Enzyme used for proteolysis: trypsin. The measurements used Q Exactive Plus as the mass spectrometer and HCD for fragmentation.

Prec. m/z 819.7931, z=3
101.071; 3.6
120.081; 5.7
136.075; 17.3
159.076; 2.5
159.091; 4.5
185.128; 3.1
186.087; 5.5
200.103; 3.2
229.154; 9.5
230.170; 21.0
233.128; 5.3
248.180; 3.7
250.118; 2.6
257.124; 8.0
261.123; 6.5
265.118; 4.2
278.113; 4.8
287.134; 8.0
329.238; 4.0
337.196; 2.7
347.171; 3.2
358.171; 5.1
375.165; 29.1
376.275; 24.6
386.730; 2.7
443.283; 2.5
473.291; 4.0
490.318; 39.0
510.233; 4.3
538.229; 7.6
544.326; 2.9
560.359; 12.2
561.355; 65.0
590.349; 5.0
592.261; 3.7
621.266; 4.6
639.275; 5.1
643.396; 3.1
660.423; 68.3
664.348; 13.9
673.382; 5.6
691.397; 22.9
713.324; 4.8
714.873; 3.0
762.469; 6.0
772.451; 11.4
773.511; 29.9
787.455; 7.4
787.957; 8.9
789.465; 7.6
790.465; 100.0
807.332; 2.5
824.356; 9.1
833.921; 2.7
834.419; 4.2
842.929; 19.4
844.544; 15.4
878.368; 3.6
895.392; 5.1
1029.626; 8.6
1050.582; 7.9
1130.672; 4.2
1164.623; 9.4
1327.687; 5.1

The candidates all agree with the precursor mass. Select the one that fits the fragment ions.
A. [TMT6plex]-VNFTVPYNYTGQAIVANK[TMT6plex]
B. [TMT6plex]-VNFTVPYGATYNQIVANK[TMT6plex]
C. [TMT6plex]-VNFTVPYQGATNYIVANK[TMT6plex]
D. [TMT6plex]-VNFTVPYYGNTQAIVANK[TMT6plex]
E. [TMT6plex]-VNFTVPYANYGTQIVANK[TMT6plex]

A; [TMT6plex]-VNFTVPYNYTGQAIVANK[TMT6plex].

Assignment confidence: secure
Interpreted peaks:
  101.071 immonium Q
  120.081 immonium F
  136.075 immonium Y
  159.076 internal-TG
  185.128 internal-AI
  186.087 internal-GQ
  200.103 internal-QA
  230.170 tag ion
  233.128 internal-PY-CO
  250.118 internal-YN-CO
  257.124 internal-GQA
  261.123 internal-PY
  265.118 internal-YT
  278.113 internal-YN
  287.134 internal-TGQ
  329.238 b1
  358.171 internal-TGQA
  375.165 internal-PYN
  376.275 y1
  443.283 b2
  473.291 y2-NH3
  490.318 y2
  538.229 internal-PYNY
  544.326 y3-NH3
  561.355 y3
  590.349 b3
  639.275 internal-PYNYT
  643.396 y4-NH3
  660.423 y4
  673.382 b4-H2O
  691.397 b4
  762.469 a5
  772.451 b5-H2O
  773.511 y5
  790.465 b5
  844.544 y6
  1029.626 y8
  1050.582 b7
  1130.672 y9
  1164.623 b8
  1327.687 b9